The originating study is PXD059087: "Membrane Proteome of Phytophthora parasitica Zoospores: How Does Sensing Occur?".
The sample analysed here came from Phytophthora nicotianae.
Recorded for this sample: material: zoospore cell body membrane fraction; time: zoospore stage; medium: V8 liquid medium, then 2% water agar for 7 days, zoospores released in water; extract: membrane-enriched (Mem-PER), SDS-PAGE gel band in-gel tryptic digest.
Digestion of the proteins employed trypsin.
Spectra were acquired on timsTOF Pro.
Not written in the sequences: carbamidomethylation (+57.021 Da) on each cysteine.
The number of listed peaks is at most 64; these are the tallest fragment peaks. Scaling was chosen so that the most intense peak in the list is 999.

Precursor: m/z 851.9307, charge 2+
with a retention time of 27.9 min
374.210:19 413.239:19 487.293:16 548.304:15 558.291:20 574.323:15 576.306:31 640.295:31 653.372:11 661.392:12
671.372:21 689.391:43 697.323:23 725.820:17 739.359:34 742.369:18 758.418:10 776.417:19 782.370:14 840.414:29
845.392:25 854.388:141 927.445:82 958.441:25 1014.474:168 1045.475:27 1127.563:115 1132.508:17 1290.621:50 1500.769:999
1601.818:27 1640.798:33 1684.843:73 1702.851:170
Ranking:
* TTPLYLSSTVNYDTK (confident, 99%)
Monoisotopic mass: 1701.8461 Da; Precursor mass error: +0.4 ppm; Share of listed intensity explained: 82%; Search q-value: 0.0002; Observed mass: 1701.847 Da; Specificity: one end was not made by the enzyme; Order not shown by the fragments: P3-L4, N11-K15
Fragment ions: y13 at 1500.77 | precursor at 1702.85 | y9 at 1014.47 | y10 at 1127.56 | y8 at 927.45 | y11 at 1290.62 | b6 at 689.39 | y6 at 739.36 | y5 at 640.30 | b5 at 576.31 | y7 at 840.41 | y14 at 1601.82 | b6-H2O at 671.37 | b5-H2O at 558.29 | internal PLY at 374.21 | b4 at 413.24 | b7 at 776.42 | y13-NH3²⁺ at 742.37 | internal PLYL at 487.29 | internal PLYLS at 574.32 | a6 at 661.39 | b7-H2O at 758.42